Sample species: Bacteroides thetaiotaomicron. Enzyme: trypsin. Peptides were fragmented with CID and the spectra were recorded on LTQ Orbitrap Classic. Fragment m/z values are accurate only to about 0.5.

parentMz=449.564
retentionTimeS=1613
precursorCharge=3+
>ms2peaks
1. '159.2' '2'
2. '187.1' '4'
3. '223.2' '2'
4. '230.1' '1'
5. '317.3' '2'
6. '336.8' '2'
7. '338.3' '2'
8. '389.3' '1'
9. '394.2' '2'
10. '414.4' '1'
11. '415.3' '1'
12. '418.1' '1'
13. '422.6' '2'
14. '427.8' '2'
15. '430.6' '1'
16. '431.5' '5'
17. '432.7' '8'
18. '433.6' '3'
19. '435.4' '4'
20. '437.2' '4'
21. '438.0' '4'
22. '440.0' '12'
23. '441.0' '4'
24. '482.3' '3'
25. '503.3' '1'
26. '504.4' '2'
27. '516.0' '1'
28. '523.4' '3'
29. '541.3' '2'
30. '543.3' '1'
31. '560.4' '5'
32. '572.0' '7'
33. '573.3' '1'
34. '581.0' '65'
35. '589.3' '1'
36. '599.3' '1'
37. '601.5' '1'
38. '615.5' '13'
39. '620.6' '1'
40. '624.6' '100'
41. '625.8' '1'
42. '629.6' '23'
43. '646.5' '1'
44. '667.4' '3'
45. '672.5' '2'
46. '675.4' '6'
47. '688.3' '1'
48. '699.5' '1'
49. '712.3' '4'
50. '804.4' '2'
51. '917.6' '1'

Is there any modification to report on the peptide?
No reportable modification.

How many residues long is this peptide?
13 residues.

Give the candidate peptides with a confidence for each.
VSDKIEDGADAVK
Certainty: 0.99
Competing matches: none found

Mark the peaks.
317.3  y3+
560.4  y6+
675.4  y7+
338.3  y7++
917.6  y9+
523.4  y10++
581.0  y11++
624.6  y12++
187.1  b2+
672.5  b6+
336.8  b6++
572.0  y11-H2O++
615.5  y12-H2O++

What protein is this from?
YtxH domain-containing protein (BatF92_02310, A0A0P0EWX8), residues 47 to 59; it is shared, with other genes numbering 1.

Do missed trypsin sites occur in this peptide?
No cut occurred after K4, so the count is 1.

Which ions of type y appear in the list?
y3, y6, y7, y9, y10, y11 and y12.

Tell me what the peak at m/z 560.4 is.
At m/z 560.4: y6+, corresponding to the last 6 residues (GADAVK), charge 1+.